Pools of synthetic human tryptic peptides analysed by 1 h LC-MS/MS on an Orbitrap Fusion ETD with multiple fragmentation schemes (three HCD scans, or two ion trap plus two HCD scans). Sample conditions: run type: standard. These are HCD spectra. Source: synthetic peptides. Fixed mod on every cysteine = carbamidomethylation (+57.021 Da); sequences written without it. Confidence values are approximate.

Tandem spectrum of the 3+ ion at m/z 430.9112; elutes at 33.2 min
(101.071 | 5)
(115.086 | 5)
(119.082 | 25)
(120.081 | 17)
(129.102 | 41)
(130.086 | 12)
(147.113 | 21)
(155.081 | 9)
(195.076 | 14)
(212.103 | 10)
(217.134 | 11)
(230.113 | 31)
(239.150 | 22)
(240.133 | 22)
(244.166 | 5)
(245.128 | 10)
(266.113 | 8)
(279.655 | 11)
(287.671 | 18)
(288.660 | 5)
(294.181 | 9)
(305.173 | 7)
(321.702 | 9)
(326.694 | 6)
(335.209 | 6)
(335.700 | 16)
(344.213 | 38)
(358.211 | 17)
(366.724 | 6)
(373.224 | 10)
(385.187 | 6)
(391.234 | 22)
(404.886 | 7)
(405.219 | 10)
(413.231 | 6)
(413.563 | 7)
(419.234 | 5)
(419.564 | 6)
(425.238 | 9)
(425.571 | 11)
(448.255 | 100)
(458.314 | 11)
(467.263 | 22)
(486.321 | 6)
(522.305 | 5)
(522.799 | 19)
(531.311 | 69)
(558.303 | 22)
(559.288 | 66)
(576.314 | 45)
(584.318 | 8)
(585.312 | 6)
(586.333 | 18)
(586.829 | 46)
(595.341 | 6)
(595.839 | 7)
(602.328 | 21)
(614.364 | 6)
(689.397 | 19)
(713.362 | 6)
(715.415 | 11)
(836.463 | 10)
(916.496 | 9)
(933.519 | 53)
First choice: TQKPFLQGPFK (prob. 0.99)
PTMs: none
Theoretical neutral mass: 1289.7132 Da
Precursor error: -1.1 ppm
Precursor neutral mass: 1289.712 Da
Order taken from the database: none
Fragment ions: 101.071 immonium Q, 120.081 immonium F, 129.102 y1-H2O, 130.086 y1-NH3, 147.113 y1, 155.081 GP internal, 212.103 b2-H2O, 217.134 PF-CO internal, 230.113 b2, 245.128 PF internal, 288.660 y5^2, 294.181 y2, 358.211 b3, 373.224 y3-H2O, 391.234 y3, 413.231 b7-H2O^2, 425.238 parent-NH3^3, 425.571 parent-NH3^3 M+1, 448.255 y4, 467.263 y8^2, 522.799 y9-NH3^2, 531.311 y9^2, 559.288 y5-NH3, 576.314 y5, 584.318 b5-H2O, 586.829 y10-NH3^2, 595.341 y10^2, 595.839 y10^2 M+1, 602.328 b5, 689.397 y6, 715.415 b6, 836.463 y7, 916.496 y8-NH3, 933.519 y8